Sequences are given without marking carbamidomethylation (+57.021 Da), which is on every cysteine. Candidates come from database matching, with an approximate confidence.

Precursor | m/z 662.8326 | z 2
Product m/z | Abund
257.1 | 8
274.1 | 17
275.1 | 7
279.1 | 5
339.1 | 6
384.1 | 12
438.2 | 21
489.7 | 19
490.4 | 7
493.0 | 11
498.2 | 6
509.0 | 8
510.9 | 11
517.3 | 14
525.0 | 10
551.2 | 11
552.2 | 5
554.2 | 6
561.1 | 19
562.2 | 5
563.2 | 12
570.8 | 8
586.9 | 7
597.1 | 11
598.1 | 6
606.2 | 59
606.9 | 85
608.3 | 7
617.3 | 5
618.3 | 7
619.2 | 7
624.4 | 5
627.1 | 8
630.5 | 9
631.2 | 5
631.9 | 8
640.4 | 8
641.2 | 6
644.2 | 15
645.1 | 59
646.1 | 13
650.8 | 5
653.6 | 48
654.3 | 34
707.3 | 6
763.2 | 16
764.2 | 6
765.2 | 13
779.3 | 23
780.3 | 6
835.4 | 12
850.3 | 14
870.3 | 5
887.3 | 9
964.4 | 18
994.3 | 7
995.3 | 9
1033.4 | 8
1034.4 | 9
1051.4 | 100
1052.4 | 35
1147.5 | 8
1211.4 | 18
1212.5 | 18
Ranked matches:
* ICSNADLIYGAK | 0.99
Calculated monoisotopic mass: 1323.6493 Da; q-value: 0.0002; Source protein: Ethanolamine ammonia-lyase large subunit (eutB, P0AEJ7); Order not shown by the fragments: D6-L7, G10-K12
Peak labels:
y3-H2O: 257.1
b2: 274.1
y3: 275.1
y4: 438.2
y10-H2O²⁺: 517.3
y5: 551.2
y5 13C: 552.2
y11²⁺: 606.2
b6-NH3: 644.2
parent-H2O²⁺: 653.6
y7: 779.3
y7 13C: 780.3
y8: 850.3
b8-NH3: 870.3
b8: 887.3
y9: 964.4
b9-NH3 or y10-H2O: 1033.4
y10-NH3: 1034.4
y10: 1051.4
y10 13C: 1052.4
y11: 1211.4

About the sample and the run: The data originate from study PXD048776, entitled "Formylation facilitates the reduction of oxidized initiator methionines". The origin of the sample is Escherichia coli. Conditions of this sample: method: C18 nanoLC, Orbitrap Fusion Lumos, positive mode, DDA CID. Protein cleavage by trypsin. Spectra were acquired by CID fragmentation. Fragment masses are of low resolution, good to about 0.5 m/z.